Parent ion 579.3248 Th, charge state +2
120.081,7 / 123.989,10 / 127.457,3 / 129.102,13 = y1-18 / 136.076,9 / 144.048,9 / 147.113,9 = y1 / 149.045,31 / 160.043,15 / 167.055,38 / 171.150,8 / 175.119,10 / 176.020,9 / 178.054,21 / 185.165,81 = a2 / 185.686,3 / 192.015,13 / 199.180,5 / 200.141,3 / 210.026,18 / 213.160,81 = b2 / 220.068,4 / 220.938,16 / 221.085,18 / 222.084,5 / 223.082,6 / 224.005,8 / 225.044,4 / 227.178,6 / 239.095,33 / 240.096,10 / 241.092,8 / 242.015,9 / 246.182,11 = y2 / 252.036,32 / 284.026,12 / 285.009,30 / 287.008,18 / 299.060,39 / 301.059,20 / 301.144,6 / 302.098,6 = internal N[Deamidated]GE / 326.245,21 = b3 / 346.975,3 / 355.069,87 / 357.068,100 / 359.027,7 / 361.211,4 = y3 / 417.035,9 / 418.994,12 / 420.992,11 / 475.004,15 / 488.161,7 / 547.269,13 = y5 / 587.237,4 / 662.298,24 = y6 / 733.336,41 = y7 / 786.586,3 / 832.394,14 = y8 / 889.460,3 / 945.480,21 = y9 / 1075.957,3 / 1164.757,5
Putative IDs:
  VLLVAN[Deamidated]GEDVK - confident
Molecular formula: C51H88N12O18; Calculated monoisotopic mass: 1156.6340 Da; Explained intensity: 31%; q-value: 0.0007; Measured neutral mass: 1156.635 Da; Stretches of unproven order: V1-L2, G7-E8

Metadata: The enzyme used for digestion was trypsin. MS used: Orbitrap Fusion. Note that fragments of known charge are reported as if singly charged.